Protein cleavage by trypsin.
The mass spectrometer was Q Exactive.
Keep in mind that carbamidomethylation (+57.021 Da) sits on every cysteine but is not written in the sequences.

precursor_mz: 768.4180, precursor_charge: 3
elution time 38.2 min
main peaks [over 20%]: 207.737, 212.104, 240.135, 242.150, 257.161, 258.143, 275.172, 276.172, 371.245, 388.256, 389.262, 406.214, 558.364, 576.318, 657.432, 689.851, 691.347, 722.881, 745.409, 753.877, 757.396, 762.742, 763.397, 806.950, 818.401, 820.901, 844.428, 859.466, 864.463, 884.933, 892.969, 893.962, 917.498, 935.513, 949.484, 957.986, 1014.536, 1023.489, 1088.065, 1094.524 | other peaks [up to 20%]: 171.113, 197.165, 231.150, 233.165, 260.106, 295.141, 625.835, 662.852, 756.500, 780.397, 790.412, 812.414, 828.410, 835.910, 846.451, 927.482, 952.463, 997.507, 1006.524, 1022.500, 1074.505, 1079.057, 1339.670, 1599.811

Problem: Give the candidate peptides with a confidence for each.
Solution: KFIQVQDQVGRDVVN(+0.98)GLMQK
Probability correct: 99%

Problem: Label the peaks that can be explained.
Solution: y2 275.172; y3 406.214; y5 576.318; y6 691.347; y7 790.412; y13^2+ 722.881; y14^2+ 780.397; y15^2+ 844.428; y16^2+ 893.962; y17^2+ 957.986; y18^2+ 1014.536; y19^2+ 1088.065; b2 276.172; b3 389.262; b7 859.466; b13^2+ 757.396; b14^2+ 806.950; b15^2+ 864.463; b16^2+ 892.969; b19^2+ 1079.057; y2-H2O 257.161; y2-NH3 258.143; y15-NH3^2+ 835.910; y17-NH3^2+ 949.484; b3-H2O 371.245; b18-NH3^2+ 1006.524; prec-NH3^3+ 762.742; internal GL 171.113; internal IQ 242.150; internal MQ 260.106

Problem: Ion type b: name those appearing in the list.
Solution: b2, b3, b7, b13, b14, b15, b16 and b19.